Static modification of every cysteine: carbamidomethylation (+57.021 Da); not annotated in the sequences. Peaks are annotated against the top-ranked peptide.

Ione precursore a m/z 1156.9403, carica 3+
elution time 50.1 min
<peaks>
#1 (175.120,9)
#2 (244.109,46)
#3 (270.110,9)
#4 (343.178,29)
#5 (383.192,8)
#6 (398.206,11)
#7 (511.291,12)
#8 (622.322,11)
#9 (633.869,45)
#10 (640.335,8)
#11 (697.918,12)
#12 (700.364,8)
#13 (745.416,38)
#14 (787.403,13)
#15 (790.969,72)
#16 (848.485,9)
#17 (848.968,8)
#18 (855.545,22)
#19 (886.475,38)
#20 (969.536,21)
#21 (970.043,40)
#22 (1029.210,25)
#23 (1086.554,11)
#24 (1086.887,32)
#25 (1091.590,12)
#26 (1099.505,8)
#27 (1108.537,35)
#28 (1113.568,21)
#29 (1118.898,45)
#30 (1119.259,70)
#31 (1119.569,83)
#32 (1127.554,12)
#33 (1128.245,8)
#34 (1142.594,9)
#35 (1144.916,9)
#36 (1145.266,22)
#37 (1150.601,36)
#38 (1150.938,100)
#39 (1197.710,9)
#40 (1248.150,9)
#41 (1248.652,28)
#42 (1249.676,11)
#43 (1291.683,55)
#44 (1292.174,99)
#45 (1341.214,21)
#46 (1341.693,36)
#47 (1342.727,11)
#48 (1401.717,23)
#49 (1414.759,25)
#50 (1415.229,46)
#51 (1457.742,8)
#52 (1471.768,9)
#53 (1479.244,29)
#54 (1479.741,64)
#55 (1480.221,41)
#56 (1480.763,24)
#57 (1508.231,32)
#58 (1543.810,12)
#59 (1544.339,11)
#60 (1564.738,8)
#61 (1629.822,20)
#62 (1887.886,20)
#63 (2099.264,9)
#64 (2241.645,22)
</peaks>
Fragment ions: 175.120 is y1 +R | 633.869 is y11^2 | 697.918 is y12^2 +K | 790.969 is y14^2 +SV | 848.485 is y15^2 +D | 969.536 is y17^2 +LE | 1248.150 is y21^2 | 1291.683 is y22^2 +S | 1341.214 is y23^2 +V | 1414.759 is y24^2 +F | 1479.244 is y25^2 +E | 383.192 is b4 | 511.291 is b5 +K | 640.335 is b6 +E | 787.403 is b7 +F | 886.475 is b8 +V | 1887.886 is b16 | 622.322 is b6-18 | 1150.601 is prec-18^3 | 1150.938 is prec-17^3 | 270.110 is internal-PGD | 398.206 is internal-PGDK | 970.043 is y17^2 M+1 | 1248.652 is y21^2 M+1 | 1292.174 is y22^2 M+1 | 1479.741 is y25^2 M+1
Putative IDs: {"LPGDKEFVSWQQDLEDSVKPTQQARPTVIR picked at isotope +1": "about even, 60%", "LPGDKEFVSWQQ(deam)DLEDSVKPTQQARPTVIR": "less likely, 20%", "LPGDKEFVSWQ(deam)QDLEDSVKPTQQARPTVIR": "less likely, 10%"}
From protein: 5'-AMP-activated protein kinase subunit beta-2 (PRKAB2, O43741); Location: 53-82; Organism: Homo sapiens

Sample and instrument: The specimen is from Homo sapiens. Proteolysis was carried out with trypsin. Fragmentation type: HCD.